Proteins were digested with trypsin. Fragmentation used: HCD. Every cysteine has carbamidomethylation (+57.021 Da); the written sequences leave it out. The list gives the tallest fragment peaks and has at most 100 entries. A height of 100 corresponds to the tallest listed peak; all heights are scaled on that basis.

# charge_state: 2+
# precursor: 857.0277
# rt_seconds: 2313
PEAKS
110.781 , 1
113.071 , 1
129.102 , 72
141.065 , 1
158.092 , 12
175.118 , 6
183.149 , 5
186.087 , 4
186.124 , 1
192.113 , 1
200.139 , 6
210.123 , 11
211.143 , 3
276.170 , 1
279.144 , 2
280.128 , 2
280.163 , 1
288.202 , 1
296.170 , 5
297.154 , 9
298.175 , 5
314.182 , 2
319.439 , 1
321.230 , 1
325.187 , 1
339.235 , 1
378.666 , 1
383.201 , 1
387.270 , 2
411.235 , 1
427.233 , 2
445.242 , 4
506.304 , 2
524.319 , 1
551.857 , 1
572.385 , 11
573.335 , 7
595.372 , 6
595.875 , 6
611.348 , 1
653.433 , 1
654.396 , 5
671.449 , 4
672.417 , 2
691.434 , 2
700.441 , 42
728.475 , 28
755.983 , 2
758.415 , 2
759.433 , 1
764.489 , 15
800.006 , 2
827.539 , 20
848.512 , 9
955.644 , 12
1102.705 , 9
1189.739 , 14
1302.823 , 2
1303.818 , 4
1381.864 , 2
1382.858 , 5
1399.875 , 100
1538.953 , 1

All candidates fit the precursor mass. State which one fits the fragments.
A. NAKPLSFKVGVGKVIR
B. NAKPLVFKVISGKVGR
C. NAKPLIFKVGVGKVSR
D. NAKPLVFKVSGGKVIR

A

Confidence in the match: 0.99
Peak identities:
158.092,a2
175.118,y1
183.149,int. PL-CO
186.087,b2
186.124,int. GK
200.139,int. AK
211.143,int. PL
276.170,int. FK
280.163,int. PLS-H2O
288.202,y2
296.170,b3-H2O
297.154,b3-NH3
298.175,int. PLS
314.182,b3
387.270,y3
411.235,b4
445.242,int. PLSF
506.304,b5-H2O
524.319,b5
551.857,y10++
572.385,y5
573.335,int. PLSFK
595.372,y11++
595.875,y11++ isotope
611.348,b6
671.449,y6
691.434,y13-H2O++
700.441,y13++
728.475,y7
755.983,y14-NH3++
758.415,b7
764.489,y14++
800.006,y15++
827.539,y8
848.512,prec-NH3++
955.644,y9
1102.705,y10
1189.739,y11
1302.823,y12
1303.818,y12 isotope
1381.864,y13-H2O
1382.858,y13-NH3
1399.875,y13
1538.953,b15